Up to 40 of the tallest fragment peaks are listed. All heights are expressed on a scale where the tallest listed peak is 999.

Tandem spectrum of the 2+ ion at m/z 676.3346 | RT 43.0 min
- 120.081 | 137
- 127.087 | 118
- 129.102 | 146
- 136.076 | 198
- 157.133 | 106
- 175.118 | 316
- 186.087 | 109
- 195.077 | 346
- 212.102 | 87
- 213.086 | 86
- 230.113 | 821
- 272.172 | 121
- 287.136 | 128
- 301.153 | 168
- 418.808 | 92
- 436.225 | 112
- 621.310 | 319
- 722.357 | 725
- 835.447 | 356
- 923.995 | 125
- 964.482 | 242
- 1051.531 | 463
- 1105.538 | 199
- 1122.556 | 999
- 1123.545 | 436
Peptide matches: {"TQASEITGQFNR": "99%"}
Modified residues: none
Elemental formula: C56H90N18O21
Intensity explained: 76%
Backbone bonds with an ion: 8 of 11
From protein: Dynein (PTSG_01256, F2TZT8)
Protein's organism: Salpingoeca rosetta
Observed mass: 1350.655 Da
Assigned peaks:
- 120.081 | 137 "immonium F"
- 127.087 | 118 "none"
- 129.102 | 146 "none"
- 136.076 | 198 "none"
- 157.133 | 106 "none"
- 175.118 | 316 "y1"
- 186.087 | 109 "int(GQ)"
- 195.077 | 346 "none"
- 212.102 | 87 "b2-H2O"
- 213.086 | 86 "b2-NH3"
- 230.113 | 821 "b2"
- 272.172 | 121 "none"
- 287.136 | 128 "int(QAS)"
- 301.153 | 168 "b3"
- 418.808 | 92 "none"
- 436.225 | 112 "y3"
- 621.310 | 319 "y5"
- 722.357 | 725 "y6"
- 835.447 | 356 "y7"
- 923.995 | 125 "none"
- 964.482 | 242 "y8"
- 1051.531 | 463 "y9"
- 1105.538 | 199 "y10-NH3"
- 1122.556 | 999 "y10"
- 1123.545 | 436 "none"

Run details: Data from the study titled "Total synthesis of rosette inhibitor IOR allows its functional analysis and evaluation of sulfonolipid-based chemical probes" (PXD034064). The sample was digested using trypsin.